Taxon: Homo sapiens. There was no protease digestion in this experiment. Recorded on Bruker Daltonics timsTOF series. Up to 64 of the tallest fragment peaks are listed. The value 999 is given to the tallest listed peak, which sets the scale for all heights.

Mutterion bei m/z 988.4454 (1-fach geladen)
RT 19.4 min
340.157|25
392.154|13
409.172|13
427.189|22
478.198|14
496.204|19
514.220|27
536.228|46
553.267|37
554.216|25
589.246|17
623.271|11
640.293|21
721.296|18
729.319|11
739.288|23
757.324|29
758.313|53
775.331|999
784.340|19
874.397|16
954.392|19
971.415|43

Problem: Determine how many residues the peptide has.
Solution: Peptide length = 10 residues.

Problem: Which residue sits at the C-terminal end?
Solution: W, tryptophan.

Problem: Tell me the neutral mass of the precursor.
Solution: Take the m/z, subtract 1.00728, multiply what remains by 1, and you get 987.438 Da.

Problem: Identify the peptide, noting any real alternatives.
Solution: {"NVPGNASSGW": "very high, 99%"}

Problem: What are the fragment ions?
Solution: 775.331 y_8+ | 874.397 y_9+ | 553.267 b_6+ | 640.293 b_7+ | 784.340 b_9+ | 757.324 y_8-H2O+ | 758.313 y_8-NH3+ | 623.271 b_7-NH3+ | 971.415 p-NH3+ | 340.157 int PGNA | 427.189 int PGNAS | 514.220 int PGNASS

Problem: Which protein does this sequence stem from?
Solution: ELAV-like protein 1 (ELAVL1, Q15717), residues 235 to 244.

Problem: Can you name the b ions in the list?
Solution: b6, b7 and b9.

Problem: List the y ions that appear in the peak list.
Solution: y8 and y9.

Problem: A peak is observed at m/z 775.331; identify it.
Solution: The signal at m/z 775.331 is annotated y_8+: the last 8 residues (PGNASSGW), charge 1+.